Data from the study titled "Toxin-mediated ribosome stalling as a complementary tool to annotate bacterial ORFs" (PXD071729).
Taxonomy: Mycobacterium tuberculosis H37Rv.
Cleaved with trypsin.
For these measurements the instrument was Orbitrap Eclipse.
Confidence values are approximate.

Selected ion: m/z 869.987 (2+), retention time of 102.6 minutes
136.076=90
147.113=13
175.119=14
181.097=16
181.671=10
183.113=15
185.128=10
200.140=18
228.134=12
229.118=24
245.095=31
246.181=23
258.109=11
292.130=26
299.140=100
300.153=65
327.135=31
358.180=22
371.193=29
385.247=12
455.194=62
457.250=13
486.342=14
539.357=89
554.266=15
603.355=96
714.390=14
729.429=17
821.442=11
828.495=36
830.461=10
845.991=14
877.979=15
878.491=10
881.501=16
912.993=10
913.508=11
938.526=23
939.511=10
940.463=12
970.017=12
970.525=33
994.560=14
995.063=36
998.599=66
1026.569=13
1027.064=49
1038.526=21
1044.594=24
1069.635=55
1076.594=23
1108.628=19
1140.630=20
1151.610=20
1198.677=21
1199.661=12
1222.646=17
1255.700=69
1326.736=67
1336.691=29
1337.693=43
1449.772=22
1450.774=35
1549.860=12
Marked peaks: 1255.700 -> y12; 1326.736 -> y13; 998.599 -> y9; 300.153 -> b3; 1069.635 -> y10; 828.495 -> y7; 371.193 -> DAIA internal; 229.118 -> b2; 1198.677 -> y11; 729.429 -> y6; 175.119 -> y1; 486.342 -> y4; 258.109 -> AGE internal
Top hit: LDAIAGEAGIVQDVLVR (99%)
Modifications: none | Formula: C76H131N21O25 | Calculated mass: 1737.9625 Da | Matched intensity: 27% | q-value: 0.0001 | Protein match: Diaminopimelate decarboxylase (lysA, P9WIU7) | Protein positions: 145-161 | Protein's organism: Mycobacterium tuberculosis | Observed mass: 1737.959 Da